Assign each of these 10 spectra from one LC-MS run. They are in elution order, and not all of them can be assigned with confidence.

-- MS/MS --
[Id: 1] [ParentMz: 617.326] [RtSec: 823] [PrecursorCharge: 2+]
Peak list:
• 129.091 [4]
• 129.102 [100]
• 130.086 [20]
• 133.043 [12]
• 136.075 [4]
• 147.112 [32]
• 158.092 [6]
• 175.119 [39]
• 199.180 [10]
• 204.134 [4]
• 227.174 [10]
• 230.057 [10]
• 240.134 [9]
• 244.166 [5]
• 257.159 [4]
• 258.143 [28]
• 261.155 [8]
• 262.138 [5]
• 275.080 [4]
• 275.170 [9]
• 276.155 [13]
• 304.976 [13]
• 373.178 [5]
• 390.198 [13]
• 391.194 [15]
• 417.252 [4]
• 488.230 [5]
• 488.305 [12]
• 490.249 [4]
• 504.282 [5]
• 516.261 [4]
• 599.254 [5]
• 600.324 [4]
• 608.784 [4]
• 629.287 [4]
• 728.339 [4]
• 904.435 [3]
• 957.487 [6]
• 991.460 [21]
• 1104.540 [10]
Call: KLSTQGQVDEK with an M+1 precursor (99%)
Modified residues: none
Chemical formula: C51H89N15O20
Share of listed intensity explained: 50%
Source protein: Serine/threonine-protein kinase SMG1 (Smg1, Q8BKX6)
Fragment matches: y1-H2O 129.102 | y1-NH3 130.086 | y1 147.112 | y2-H2O 258.143 | y2 276.155 | y4 490.249 | y8 904.435 | b9 957.487 | y9 991.460 | y10 1104.540

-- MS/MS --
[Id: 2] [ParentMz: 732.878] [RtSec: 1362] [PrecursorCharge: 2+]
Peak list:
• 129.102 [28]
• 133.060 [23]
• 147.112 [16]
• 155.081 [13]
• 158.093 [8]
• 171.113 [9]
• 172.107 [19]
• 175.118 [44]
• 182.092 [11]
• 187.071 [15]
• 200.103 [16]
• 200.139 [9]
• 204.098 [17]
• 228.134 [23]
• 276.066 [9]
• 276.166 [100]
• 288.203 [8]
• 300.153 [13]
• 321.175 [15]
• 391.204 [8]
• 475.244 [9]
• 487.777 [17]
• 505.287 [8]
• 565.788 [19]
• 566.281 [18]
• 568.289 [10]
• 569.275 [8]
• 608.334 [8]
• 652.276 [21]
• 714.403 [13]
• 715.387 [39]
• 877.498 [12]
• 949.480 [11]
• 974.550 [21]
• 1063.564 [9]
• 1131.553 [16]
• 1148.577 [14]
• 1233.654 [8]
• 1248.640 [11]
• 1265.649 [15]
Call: QAPVRPEQGQGLAN (80%)
Fragment matches: y1 133.060 | a2 172.107 | b2-H2O 182.092 | y2-NH3 187.071 | b2 200.103 | y2 204.098 | y3-NH3 300.153 | b11-H2O(2+) 565.788 | b11-NH3(2+) 566.281 | b11-NH3 1131.553 | b11 1148.577 | y12-NH3 1248.640 | y12 1265.649

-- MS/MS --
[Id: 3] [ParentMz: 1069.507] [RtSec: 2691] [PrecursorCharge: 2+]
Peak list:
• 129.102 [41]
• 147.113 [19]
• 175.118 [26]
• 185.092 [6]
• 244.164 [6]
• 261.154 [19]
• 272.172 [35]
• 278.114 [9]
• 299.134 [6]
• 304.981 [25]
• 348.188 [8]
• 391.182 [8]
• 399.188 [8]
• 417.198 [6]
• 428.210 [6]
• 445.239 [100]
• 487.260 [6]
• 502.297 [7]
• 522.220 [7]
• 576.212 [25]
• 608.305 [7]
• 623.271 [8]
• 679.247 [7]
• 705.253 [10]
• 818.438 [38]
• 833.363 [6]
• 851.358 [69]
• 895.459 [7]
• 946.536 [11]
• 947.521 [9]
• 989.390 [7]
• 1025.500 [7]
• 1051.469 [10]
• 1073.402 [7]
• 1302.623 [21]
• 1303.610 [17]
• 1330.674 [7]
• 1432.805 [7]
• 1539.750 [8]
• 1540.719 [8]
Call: SSDGGDGEGSELVKPLYPSNK with an M+2 precursor (90%)
Modified residues: none
Chemical formula: C90H142N24O36
Share of listed intensity explained: 41%
Source protein: Serine/threonine-protein kinase Nek4 (Nek4, Q9Z1J2)
Fragment matches: y1-H2O 129.102 | y1 147.113 | y2 261.154 | int(PSN) 299.134 | y3 348.188 | y4-NH3 428.210 | y4 445.239 | y5 608.305 | y7 818.438 | y17(2+) 895.459 | y8 946.536 | b12-H2O 1073.402

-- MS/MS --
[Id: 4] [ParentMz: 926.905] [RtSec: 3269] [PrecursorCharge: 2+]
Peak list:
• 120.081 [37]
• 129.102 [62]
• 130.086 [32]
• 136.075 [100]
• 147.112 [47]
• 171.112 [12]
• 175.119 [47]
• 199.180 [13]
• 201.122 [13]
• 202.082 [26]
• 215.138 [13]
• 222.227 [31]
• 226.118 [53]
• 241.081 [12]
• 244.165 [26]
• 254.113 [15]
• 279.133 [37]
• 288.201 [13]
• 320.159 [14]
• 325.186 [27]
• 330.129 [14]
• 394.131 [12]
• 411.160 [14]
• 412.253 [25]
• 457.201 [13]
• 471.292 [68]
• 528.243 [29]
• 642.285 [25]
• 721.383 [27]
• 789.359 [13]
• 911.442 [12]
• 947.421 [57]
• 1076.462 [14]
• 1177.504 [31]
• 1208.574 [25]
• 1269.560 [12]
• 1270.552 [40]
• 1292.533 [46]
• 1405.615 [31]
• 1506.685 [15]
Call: GSNSTLDTEGTFNSYMK with an M+1 precursor (99%)
Modified residues: none
Chemical formula: C77H118N20O31S
Share of listed intensity explained: 49%
Fragment matches: immonium F 120.081 | y1-H2O 129.102 | y1-NH3 130.086 | immonium Y 136.075 | y1 147.112 | int(SN) 202.082 | int(TL) 215.138 | y4 528.243 | y5 642.285 | y6 789.359 | y8 947.421 | y9 1076.462 | y10 1177.504 | y11 1292.533 | y12 1405.615

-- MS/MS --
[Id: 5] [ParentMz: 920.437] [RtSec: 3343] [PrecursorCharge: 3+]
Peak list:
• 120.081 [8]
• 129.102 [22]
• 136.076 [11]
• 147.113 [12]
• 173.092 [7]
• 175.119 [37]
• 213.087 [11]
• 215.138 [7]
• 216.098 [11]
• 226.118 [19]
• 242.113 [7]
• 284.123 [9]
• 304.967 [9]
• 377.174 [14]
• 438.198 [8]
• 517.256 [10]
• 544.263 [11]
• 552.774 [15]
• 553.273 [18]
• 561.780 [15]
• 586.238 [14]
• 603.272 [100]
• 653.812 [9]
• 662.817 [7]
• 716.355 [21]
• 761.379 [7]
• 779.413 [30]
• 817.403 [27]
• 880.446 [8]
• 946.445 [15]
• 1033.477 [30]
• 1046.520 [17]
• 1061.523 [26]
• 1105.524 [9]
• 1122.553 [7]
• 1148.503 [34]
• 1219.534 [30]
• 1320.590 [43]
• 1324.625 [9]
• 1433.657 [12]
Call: QNKPQPDAATAMAITADSETLPESDR with an M+2 precursor (90%)
Modified residues: none
Chemical formula: C113H185N33O45S
Share of listed intensity explained: 71%
Source protein: DNA repair endonuclease XPF (Ercc4, Q9QZD4)
Fragment matches: int(AT) 173.092 | y1 175.119 | int(PD) 213.087 | int(IT) 215.138 | b4-NH3(2+) 226.118 | int(PDA) 284.123 | y3 377.174 | int(PQPD) 438.198 | b10-H2O(2+) 517.256 | b11-H2O(2+) 552.774 | b11-H2O(2+)+i 553.273 | b11(2+) 561.780 | y5 603.272 | b13-H2O(2+) 653.812 | b13(2+) 662.817 | y6 716.355 | y7 817.403 | y8 946.445 | y9 1033.477 | b11-NH3 1105.524 | b11 1122.553 | y10 1148.503 | y11 1219.534 | y12 1320.590 | b13 1324.625

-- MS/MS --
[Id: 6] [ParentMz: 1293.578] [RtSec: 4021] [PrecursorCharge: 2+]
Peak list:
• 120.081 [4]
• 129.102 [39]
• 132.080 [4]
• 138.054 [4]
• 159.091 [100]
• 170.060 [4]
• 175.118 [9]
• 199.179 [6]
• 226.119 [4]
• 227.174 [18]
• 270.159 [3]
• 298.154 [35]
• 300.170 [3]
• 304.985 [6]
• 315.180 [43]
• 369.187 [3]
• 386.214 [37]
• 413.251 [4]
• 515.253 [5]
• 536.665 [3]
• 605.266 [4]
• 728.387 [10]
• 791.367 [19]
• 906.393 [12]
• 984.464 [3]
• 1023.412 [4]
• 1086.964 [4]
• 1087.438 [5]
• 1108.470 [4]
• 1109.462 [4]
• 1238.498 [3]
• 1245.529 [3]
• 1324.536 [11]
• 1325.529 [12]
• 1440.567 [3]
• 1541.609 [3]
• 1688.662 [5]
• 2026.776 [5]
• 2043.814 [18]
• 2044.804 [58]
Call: LLWKPSGDFTDSESDDFEEPGGR with an M+2 precursor (90%)
Modified residues: none
Chemical formula: C113H162N28O42
Share of listed intensity explained: 71%
Source protein: Glycerol-3-phosphate acyltransferase 2, mitochondrial (Gpat2, Q14DK4)
Fragment matches: immonium F 120.081 | immonium W 159.091 | y1 175.118 | a2 199.179 | b2 227.174 | int(LW) 300.170 | int(WK) 315.180 | y4-NH3 369.187 | y4 386.214 | b3 413.251 | y5 515.253 | y7 791.367 | y8 906.393 | y10 1108.470 | y12 1324.536 | y12+i 1325.529 | y19-NH3 2026.776 | y19 2043.814 | y19+i 2044.804

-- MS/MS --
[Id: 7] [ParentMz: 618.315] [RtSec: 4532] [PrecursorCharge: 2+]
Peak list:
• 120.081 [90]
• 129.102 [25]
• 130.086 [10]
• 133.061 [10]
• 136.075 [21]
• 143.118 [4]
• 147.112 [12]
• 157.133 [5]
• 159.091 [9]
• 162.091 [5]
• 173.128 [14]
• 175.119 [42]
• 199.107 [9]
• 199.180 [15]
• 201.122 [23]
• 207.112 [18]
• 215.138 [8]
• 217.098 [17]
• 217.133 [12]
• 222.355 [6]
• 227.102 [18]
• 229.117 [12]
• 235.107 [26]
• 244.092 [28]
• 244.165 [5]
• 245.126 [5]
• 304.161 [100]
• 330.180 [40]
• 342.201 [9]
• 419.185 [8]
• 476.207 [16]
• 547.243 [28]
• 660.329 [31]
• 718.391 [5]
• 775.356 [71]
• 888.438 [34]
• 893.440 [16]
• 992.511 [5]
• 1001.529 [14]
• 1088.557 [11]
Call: FSLIDLAGN[Deamidated]ER (99%)
Modified residues: deamidation on N9
Chemical formula: C54H86N14O19
Share of listed intensity explained: 76%
Source protein: Kinesin-like protein KIF2A (Kif2a, P28740)
Fragment matches: immonium F 120.081 | int(SL-CO) 173.128 | y1 175.119 | int(SL) 201.122 | a2 207.112 | b2-H2O 217.098 | int(ID) 229.117 | b2 235.107 | int(AGN[Deamidated]) 244.092 | y2 304.161 | b3-H2O 330.180 | int(LID) 342.201 | y3 419.185 | y4 476.207 | y5 547.243 | y6 660.329 | y7 775.356 | y8 888.438 | y9 1001.529 | y10 1088.557

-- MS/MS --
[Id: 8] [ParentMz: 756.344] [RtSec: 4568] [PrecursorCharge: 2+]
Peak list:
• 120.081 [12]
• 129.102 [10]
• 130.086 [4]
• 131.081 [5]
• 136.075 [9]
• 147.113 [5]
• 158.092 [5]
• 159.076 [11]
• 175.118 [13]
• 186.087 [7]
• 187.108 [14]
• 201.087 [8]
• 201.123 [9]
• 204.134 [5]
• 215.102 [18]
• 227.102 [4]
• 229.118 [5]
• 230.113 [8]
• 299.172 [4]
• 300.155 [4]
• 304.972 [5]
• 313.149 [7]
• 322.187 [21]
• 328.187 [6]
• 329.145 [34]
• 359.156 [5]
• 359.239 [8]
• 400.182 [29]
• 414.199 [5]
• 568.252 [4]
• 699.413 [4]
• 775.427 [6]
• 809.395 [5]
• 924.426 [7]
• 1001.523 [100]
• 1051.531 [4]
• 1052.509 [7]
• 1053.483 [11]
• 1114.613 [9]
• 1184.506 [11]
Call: VDIMEN[Deamidated]QIMDFR (99%)
Modified residues: deamidation on N6
Chemical formula: C64H102N16O22S2
Share of listed intensity explained: 26%
Source protein: Glutathione S-transferase Mu 5 (Gstm5, P48774)
Fragment matches: immonium F 120.081 | y1-NH3 158.092 | y1 175.118 | a2 187.108 | b2 215.102 | y2 322.187 | b3 328.187 | y4 568.252 | y6 809.395 | y7 924.426 | y9 1184.506

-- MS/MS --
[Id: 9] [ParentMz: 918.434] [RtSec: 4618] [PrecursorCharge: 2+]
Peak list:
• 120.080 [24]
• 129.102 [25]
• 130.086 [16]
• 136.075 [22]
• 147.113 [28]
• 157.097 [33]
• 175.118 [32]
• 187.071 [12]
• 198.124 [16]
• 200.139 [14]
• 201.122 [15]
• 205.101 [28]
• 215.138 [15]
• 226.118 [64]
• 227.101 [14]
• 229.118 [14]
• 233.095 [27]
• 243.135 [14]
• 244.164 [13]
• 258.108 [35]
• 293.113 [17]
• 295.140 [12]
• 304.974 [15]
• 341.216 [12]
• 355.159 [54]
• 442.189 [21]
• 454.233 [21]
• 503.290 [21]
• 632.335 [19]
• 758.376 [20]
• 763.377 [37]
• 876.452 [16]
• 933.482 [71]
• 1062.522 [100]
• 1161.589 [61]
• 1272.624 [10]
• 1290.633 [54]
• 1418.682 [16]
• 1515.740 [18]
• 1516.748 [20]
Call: TMSPQEVEGLMEQTVR with an M+1 precursor (99%)
Modified residues: none
Chemical formula: C75H127N21O28S2
Share of listed intensity explained: 73%
Source protein: Cullin-9 (Cul9, Q80TT8)
Fragment matches: y1 175.118 | int(EG) 187.071 | int(PQ-CO) 198.124 | int(TV) 201.122 | a2 205.101 | int(PQ) 226.118 | int(EV) 229.118 | b2 233.095 | int(QE) 258.108 | int(PQE) 355.159 | int(SPQE) 442.189 | y4 503.290 | y5 632.335 | y13(2+) 758.376 | y6 763.377 | y7 876.452 | y8 933.482 | y9 1062.522 | y10 1161.589 | y11-H2O 1272.624 | y11 1290.633 | y12 1418.682 | y13 1515.740 | y13+i 1516.748

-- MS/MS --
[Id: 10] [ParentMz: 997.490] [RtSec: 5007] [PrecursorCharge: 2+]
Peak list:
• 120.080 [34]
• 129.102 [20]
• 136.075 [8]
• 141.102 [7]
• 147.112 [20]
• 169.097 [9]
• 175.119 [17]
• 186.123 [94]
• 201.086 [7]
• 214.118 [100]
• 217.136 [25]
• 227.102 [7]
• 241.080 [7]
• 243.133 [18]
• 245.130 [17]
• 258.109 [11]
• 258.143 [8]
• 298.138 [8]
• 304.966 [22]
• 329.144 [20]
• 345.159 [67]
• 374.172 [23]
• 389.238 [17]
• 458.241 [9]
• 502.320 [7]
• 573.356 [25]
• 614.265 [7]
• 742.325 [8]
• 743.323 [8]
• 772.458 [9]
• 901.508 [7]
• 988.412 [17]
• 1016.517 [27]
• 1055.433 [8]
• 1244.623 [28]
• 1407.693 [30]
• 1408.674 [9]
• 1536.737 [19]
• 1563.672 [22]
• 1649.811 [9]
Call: NVMLEYDIDEAQALLEK (99%)
Modified residues: none
Chemical formula: C87H140N20O31S
Share of listed intensity explained: 75%
Source protein: Prefoldin subunit 3 (Vbp1, P61759)
Fragment matches: y1-H2O 129.102 | immonium Y 136.075 | y1 147.112 | a2 186.123 | int(EA) 201.086 | b2 214.118 | int(ML-CO) 217.136 | int(LE) 243.133 | int(ML) 245.130 | y2-H2O 258.143 | int(EAQ) 329.144 | b3 345.159 | int(MLE) 374.172 | y3 389.238 | b4 458.241 | y4 502.320 | y5 573.356 | y7 772.458 | y9 1016.517 | y11 1244.623 | y12 1407.693 | y13 1536.737 | y14 1649.811

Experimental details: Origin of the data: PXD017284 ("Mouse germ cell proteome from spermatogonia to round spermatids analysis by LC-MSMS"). Source species: Mus musculus. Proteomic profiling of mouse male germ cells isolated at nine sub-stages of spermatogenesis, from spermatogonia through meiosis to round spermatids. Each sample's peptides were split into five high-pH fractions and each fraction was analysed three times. Experimental condition: material: male germ cells; time: round spermatids; fraction: fraction 1. The digestion used trypsin. Mass spectrometer: Q Exactive HF. Fragmentation method: HCD.